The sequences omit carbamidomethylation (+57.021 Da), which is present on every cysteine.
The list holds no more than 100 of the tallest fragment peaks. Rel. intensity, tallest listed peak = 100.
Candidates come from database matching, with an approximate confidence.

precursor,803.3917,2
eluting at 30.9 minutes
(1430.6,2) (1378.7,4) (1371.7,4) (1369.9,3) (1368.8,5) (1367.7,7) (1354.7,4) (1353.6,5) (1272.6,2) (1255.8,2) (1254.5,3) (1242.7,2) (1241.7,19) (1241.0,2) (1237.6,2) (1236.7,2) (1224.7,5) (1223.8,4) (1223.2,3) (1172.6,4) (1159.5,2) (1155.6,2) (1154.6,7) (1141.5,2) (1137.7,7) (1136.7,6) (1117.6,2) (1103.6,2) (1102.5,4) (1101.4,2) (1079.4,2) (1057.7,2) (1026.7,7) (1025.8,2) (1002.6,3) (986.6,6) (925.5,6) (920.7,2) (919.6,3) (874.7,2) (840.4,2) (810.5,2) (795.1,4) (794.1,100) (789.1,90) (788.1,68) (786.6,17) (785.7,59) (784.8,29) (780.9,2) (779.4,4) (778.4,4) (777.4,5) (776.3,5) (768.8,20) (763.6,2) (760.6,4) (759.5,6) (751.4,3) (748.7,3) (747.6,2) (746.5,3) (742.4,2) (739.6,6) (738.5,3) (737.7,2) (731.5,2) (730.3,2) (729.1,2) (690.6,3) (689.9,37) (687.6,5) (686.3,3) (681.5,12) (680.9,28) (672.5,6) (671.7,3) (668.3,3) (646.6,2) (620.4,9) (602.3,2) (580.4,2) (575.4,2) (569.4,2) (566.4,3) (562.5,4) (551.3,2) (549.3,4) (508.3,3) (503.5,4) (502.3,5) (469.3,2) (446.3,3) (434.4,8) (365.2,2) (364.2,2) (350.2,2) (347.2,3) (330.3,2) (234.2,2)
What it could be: {"NIHSQTDALADQMR(+6)": "confident, 99%"}
Modifications: a heavy SILAC label on R14; Formula: C58[13C]6H106N22O24S; Precursor error: +1.0 ppm; Intensity explained: 34%; Backbone bonds with an ion: 7 of 13; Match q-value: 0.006; Protein: Phosphatidylinositol 4-kinase PIK1 (PIK1, P39104); Taxon: Saccharomyces cerevisiae; Observed mass: 1604.769 Da
Explained peaks: 739.6 is y6, 810.5 is y7, 925.5 is y8, 1026.7 is y9, 1154.6 is y10, 1241.7 is y11, 1378.7 is y12, 689.9 is y12^2, 681.5 is b6, 1136.7 is y10-H2O, 1137.7 is y10-NH3, 1224.7 is y11-NH3, 680.9 is y12-H2O^2, 347.2 is b3-H2O, 434.4 is b4-H2O, 562.5 is b5-H2O, 794.1 is parent-H2O^2, 1155.6 is y10 iso1, 1242.7 is y11 iso1

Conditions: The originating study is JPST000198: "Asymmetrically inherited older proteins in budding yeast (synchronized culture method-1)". Sample species: Saccharomyces cerevisiae. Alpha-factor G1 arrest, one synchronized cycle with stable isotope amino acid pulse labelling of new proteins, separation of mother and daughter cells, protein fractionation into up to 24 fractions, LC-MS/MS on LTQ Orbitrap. Experimental condition: material: mother cells; treatment: alpha-factor synchronization; time: one cell cycle after G1 release; fraction: fraction 7. Digestion: trypsin. MS instrument: LTQ Orbitrap. MS2 resolution: low (0.5 m/z tolerance).